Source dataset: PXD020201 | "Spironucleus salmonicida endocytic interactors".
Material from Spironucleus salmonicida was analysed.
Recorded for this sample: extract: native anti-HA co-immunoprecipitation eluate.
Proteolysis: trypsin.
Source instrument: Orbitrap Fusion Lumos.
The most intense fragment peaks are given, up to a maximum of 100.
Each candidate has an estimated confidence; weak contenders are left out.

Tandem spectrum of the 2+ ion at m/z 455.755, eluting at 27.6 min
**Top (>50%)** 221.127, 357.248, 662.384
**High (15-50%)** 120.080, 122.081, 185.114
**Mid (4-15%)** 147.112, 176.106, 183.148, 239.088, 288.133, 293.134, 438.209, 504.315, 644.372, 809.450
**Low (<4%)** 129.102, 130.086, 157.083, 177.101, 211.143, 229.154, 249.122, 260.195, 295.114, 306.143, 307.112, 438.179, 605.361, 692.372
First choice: TFGTFPLK
P(correct): 99%
PTMs: none; Molecular formula: C45H67N9O11; Cleavages seen: 7 of 7; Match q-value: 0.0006; Protein: WD40 domain-containing protein (SS50377_18519, V6LCP2); Precursor neutral mass: 909.495 Da; Residues whose order the peaks leave open: none
Identified fragments: immonium F = 120.08, y1-H2O = 129.10, y1-NH3 = 130.09, y1 = 147.11, PL-CO internal = 183.15, PL internal = 211.14, a2 = 221.13, b2 = 249.12, y2 = 260.20, b3-H2O = 288.13, b3 = 306.14, y3 = 357.25, y4 = 504.32, y5 = 605.36, y6-H2O = 644.37, y6 = 662.38, y7 = 809.45